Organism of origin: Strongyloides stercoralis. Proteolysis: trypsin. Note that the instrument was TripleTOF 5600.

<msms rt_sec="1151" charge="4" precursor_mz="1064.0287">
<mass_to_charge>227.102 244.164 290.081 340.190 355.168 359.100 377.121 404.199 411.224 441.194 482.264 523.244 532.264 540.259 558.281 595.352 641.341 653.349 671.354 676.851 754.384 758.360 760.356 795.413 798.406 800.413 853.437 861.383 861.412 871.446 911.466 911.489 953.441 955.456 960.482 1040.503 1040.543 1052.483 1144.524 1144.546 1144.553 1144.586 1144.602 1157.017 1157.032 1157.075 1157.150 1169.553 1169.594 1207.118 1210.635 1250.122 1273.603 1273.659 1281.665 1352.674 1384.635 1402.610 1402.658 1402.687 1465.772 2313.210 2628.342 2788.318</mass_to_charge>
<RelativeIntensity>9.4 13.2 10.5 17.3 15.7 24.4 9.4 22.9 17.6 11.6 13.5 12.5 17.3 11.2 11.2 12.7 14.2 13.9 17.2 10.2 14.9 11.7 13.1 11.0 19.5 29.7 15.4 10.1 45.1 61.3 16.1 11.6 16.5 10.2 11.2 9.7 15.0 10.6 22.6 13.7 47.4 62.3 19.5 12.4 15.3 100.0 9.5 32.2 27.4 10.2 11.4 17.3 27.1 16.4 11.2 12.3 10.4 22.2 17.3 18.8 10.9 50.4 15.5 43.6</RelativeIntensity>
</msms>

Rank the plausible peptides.
LVEDTIEAPIEAALC[Carbamidomethyl]ESVPEQSVEKIEEPSVTEVQC[Carbamidomethyl]PK [99%]

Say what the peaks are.
227.102 (internal-PE); 244.164 (y(2)); 290.081 (internal-C[Carbamidomethyl]E); 340.190 (internal-PIE); 404.199 (y(3)); 411.224 (internal-IEAP); 482.264 (internal-PIEAA); 532.264 (y(4)); 540.259 (b(5)-H2O); 558.281 (b(5)); 653.349 (b(6)-H2O); 671.354 (b(6)); 758.360 (y(13)^2); 760.356 (y(6)); 800.413 (b(7)); 853.437 (b(8)-H2O); 861.412 (y(7)); 871.446 (b(8)); 960.482 (y(8)); 1144.553 (y(10)); 1157.075 (y(20)^2); 1210.635 (b(11)); 1250.122 (y(22)^2); 1273.603 (y(11)); 1281.665 (b(12)); 1352.674 (b(13)); 1384.635 (y(12)-H2O); 1402.658 (y(12)); 1465.772 (b(14)); 2788.318 (y(24))

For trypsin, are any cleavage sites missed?
The peptide has 1, after K25.

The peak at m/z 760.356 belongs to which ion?
m/z 760.356 is labelled y(6), which refers to the last 6 residues (EVQCPK), charge 1+.